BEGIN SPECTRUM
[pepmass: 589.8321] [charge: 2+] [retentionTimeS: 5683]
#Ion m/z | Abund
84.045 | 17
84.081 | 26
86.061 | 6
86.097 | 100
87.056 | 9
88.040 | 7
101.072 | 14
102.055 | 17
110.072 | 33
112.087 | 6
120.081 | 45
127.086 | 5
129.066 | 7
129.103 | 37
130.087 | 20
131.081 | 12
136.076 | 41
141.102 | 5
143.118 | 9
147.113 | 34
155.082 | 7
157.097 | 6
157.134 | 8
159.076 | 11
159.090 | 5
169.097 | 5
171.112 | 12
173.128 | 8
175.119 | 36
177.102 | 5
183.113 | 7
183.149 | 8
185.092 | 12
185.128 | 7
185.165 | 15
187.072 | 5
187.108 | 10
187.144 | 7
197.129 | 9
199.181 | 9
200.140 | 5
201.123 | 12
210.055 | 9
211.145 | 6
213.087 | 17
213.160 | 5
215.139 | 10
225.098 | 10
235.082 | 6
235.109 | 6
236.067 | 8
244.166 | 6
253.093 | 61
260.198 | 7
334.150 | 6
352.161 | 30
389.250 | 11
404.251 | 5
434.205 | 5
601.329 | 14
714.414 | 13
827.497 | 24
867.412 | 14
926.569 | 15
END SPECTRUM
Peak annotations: 175.119 is y1; 389.250 is y3; 601.329 is y5; 714.414 is y6; 827.497 is y7; 926.569 is y8; 253.093 is b2; 352.161 is b3; 235.082 is b2-H2O; 334.150 is b3-H2O; 88.040 is a1; 225.098 is a2; 86.097 is immonium L/I; 110.072 is immonium H; 112.087 is immonium R-NH3
Candidate: DHVILPDLTR [firm]
Theoretical neutral mass: 1177.6455 Da | Error: +3.5 ppm | Backbone bonds with an ion: 6 of 9 | Source protein: Protein zwilch homolog (zwl-1, Q95XP9) | Residues: 504-513 | Observed mass: 1177.650 Da

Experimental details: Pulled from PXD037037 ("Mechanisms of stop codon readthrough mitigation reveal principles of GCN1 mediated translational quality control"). Species in the dataset: Caenorhabditis elegans and Homo sapiens. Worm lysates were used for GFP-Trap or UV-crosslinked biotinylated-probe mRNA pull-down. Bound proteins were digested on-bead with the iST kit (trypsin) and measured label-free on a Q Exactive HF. The digestion used trypsin. Spectra from Q Exactive HF, fragmentation method HCD.